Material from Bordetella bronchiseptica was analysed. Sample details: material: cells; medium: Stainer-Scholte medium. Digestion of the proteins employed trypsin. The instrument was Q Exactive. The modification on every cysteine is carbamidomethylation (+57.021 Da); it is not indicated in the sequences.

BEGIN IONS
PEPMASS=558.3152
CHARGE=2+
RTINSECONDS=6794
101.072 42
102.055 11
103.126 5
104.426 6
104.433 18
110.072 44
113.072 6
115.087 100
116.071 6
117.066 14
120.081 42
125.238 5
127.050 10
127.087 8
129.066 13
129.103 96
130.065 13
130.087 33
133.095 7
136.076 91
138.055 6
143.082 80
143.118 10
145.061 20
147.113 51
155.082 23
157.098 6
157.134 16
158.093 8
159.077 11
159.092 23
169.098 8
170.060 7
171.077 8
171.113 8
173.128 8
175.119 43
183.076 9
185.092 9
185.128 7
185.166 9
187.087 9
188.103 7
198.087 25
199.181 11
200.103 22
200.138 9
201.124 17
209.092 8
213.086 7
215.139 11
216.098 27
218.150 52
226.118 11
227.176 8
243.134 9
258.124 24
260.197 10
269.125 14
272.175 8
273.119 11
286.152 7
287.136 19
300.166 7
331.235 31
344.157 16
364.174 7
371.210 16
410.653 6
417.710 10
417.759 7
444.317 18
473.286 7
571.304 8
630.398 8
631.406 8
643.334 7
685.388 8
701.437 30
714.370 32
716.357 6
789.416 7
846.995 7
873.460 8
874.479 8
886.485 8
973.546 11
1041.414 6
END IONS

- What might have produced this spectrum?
  #1 AAGSQAWIIAK - near certain, 99%

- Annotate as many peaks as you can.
  101.072 immonium Q, 115.087 a2+, 129.103 y1-H2O+, 130.087 y1-NH3+, 143.082 b2+, 147.113 y1+, 159.092 immonium W, 198.087 internal AGS-H2O, 200.103 b3+, 200.138 y2-H2O+, 201.124 y2-NH3+, 216.098 internal AGS, 218.150 y2+, 269.125 b4-H2O+, 273.119 internal GSQ, 287.136 b4+, 331.235 y3+, 344.157 internal AGSQ, 371.210 internal AWI, 444.317 y4+, 630.398 y5+, 701.437 y6+, 973.546 y9+

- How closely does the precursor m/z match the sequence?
  Calculated m/z: 558.3140; error: +2.1 ppm.

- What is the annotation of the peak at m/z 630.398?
  It is y5+ at m/z 630.398: the last 5 residues (WIIAK), charge 1+.

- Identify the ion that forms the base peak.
  Peak at m/z 115.087, assigned a2+: the first 2 residues (AA), charge 1+, minus CO.

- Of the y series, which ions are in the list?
  y1, y2, y3, y4, y5, y6 and y9.